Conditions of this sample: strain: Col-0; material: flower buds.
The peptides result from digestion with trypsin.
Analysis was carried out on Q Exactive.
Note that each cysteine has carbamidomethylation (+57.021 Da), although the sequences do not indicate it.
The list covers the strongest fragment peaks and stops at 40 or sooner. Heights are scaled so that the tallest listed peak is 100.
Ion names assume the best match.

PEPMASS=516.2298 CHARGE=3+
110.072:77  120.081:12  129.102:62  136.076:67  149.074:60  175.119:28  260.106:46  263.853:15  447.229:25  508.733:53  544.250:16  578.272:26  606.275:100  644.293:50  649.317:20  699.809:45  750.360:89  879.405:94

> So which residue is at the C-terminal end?
Arginine, i.e. R.

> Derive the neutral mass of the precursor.
1545.668 Da [(m/z − 1.00728) × 3].

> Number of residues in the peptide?
Number of residues: 14.

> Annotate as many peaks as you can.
{"175.119": "y1", "447.229": "y4", "578.272": "y5", "649.317": "y6", "750.360": "y7", "879.405": "y8", "508.733": "y9++", "544.250": "y10++", "644.293": "y12++", "260.106": "b2", "699.809": "y13-NH3++", "110.072": "H immonium"}

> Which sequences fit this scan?
MQEAAHETAMSNAR (99%)

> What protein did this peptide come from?
ABC transporter B family member 1 (ABCB1, Q9ZR72), residues 606 to 619; the same sequence is also encoded elsewhere (other genes: 4).